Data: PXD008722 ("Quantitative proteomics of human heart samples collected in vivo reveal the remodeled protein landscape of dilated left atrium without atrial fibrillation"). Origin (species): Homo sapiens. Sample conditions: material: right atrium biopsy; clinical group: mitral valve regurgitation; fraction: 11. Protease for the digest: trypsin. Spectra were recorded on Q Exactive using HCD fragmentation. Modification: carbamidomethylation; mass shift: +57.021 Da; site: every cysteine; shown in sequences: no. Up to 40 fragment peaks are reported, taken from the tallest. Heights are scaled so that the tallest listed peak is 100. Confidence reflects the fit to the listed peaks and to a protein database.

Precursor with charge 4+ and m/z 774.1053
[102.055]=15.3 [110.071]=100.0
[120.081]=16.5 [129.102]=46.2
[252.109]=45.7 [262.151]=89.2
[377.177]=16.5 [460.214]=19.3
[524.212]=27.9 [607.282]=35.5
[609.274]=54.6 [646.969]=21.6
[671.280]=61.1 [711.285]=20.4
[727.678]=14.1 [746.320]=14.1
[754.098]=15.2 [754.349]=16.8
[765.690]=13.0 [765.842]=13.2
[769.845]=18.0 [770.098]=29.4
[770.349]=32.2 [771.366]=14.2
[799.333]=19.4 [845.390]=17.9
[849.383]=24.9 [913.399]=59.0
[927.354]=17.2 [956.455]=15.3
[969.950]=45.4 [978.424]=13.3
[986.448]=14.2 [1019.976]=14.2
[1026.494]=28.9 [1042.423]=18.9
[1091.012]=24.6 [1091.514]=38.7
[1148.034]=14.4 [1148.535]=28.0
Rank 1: HNLCGESEKEQIREDILENQFM[+15.9949]DSR (99%)
PTMs: oxidation on M22
Monoisotopic mass: 3092.3928 Da
Precursor error: -0.2 ppm
Matched intensity: 80%
Backbone bonds with an ion: 14 of 24
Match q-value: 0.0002
Species: Homo sapiens
What each peak is: 110.07: Imm-H, 262.15: y2, 671.28: y5, 609.27: b15^3+, 252.11: b2, 969.95: b16^2+, 1091.51: y9-CH4SO, 607.28: y5-CH4SO, 770.35: precursor-NH3^4+ 13C2, 770.10: precursor-NH3^4+ 13C, 1026.49: b17^2+, 1148.54: y18^2+, 524.21: y4, 849.38: y7-CH4SO, 1091.01: b18^2+, 646.97: b16^3+, 711.29: b6, 799.33: y6, 460.21: y4-CH4SO, 1042.42: y8, 769.85: precursor-NH3^4+, 927.35: b8, 377.18: y3, 120.08: Imm-F, 102.06: Imm-E, 1148.03: b19^2+, 1019.98: y16^2+, 727.68: b18^3+, 978.42: y8-CH4SO, 765.69: b19^3+